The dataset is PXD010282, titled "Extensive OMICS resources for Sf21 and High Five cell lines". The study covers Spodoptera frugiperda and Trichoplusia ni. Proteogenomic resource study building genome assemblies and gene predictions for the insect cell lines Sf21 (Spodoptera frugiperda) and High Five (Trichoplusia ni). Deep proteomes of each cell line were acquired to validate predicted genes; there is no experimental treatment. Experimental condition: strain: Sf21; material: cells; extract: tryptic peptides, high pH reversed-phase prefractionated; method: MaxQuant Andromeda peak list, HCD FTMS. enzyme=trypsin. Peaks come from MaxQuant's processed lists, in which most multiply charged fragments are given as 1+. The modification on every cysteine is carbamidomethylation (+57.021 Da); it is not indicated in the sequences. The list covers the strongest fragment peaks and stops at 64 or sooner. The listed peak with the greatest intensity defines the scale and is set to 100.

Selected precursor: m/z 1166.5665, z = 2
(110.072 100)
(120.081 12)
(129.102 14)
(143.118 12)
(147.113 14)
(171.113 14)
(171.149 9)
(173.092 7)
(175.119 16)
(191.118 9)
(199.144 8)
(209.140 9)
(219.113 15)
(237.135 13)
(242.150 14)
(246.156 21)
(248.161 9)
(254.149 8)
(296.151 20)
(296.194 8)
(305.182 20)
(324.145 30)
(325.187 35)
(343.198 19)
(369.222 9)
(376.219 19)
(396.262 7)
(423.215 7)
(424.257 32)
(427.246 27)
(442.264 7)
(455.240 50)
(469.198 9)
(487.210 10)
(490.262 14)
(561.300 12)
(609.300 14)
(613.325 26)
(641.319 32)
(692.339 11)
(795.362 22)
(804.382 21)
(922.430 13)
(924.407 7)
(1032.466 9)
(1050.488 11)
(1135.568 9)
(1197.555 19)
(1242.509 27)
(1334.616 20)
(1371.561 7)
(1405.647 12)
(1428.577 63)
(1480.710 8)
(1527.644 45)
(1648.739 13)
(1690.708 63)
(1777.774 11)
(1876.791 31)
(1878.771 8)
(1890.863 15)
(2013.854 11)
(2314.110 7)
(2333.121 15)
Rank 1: GLATVIENEAHFQTEMANAGTK, 0.99
Modifications: none | Theoretical neutral mass: 2331.1165 Da | Mass error: +0.8 ppm | Bond coverage: 18 of 21 | Source protein: SFRICE_000812 (LOC118262944, A0A2H1VHQ7) | Location: 2-23 | Order taken from the database: G1-L2, N8-E9, T14-E15
Fragment matches:
(110.072 100) imm. H
(120.081 12) imm. F
(129.102 14) y1-H2O+
(143.118 12) a2+
(147.113 14) y1+
(171.113 14) b2+
(171.149 9) n/a
(173.092 7) AT internal
(175.119 16) n/a
(191.118 9) n/a
(199.144 8) n/a
(209.140 9) n/a
(219.113 15) n/a
(237.135 13) n/a
(242.150 14) b3+
(246.156 21) n/a
(248.161 9) y2+
(254.149 8) n/a
(296.151 20) n/a
(296.194 8) n/a
(305.182 20) y3+
(324.145 30) n/a
(325.187 35) b4-H2O+
(343.198 19) b4+
(369.222 9) n/a
(376.219 19) y4+
(396.262 7) n/a
(423.215 7) n/a
(424.257 32) b5-H2O+
(427.246 27) n/a
(442.264 7) b5+
(455.240 50) n/a
(469.198 9) n/a
(487.210 10) n/a
(490.262 14) y5+
(561.300 12) y6+
(609.300 14) n/a
(613.325 26) n/a
(641.319 32) n/a
(692.339 11) y7+
(795.362 22) n/a
(804.382 21) n/a
(922.430 13) y9+
(924.407 7) n/a
(1032.466 9) n/a
(1050.488 11) y10+
(1135.568 9) b11+
(1197.555 19) y11+
(1242.509 27) n/a
(1334.616 20) y12+
(1371.561 7) n/a
(1405.647 12) y13+
(1428.577 63) n/a
(1480.710 8) n/a
(1527.644 45) n/a
(1648.739 13) y15+
(1690.708 63) n/a
(1777.774 11) y16+
(1876.791 31) n/a
(1878.771 8) n/a
(1890.863 15) y17+
(2013.854 11) n/a
(2314.110 7) n/a
(2333.121 15) n/a